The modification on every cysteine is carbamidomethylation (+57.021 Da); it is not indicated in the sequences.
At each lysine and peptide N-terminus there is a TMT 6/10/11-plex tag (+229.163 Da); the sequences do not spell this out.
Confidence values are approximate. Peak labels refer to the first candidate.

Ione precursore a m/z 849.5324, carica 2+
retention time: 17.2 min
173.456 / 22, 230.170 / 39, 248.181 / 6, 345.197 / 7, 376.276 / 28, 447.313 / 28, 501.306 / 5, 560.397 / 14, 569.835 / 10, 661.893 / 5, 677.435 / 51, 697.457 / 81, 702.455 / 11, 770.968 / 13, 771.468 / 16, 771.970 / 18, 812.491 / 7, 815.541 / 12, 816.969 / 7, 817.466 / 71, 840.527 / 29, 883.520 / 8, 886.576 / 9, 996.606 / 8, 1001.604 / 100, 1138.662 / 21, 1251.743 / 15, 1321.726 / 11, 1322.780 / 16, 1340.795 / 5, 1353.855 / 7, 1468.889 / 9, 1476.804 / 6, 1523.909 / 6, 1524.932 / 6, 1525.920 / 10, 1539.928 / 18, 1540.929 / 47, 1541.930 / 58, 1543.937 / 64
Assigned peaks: 230.17 [cleaved tag]; 345.20 [b_1]; 376.28 [y_1]; 447.31 [y_2]; 501.31 [b_5^2]; 560.40 [y_3]; 569.84 [b_6^2]; 661.89 [b_8^2]; 677.44 [y_8^2]; 697.46 [y_4]; 702.46 [b_2]; 812.49 [y_5]; 815.54 [b_3]; 840.53 [precursor-H2O^2]; 883.52 [y_6]; 886.58 [b_4]; 996.61 [y_7]; 1001.60 [b_5]; 1138.66 [b_6]; 1251.74 [b_7]; 1322.78 [b_8]; 1353.86 [y_8]
Peptide call: DKLADHLAK
Estimated confidence: confident
Could also be: n/a
PTMs: only the fixed ones
Calculated mass: 1697.0444 Da
Error: +3.4 ppm
Matched intensity: 56%
Organism: Homo sapiens

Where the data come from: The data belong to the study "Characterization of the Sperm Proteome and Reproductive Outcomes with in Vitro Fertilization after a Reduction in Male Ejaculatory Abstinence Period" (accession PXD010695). The specimen is from Homo sapiens. Sample details: material: sperm from semen; clinical group: normal. Digested with trypsin. Spectra from Orbitrap Fusion, fragmentation method HCD.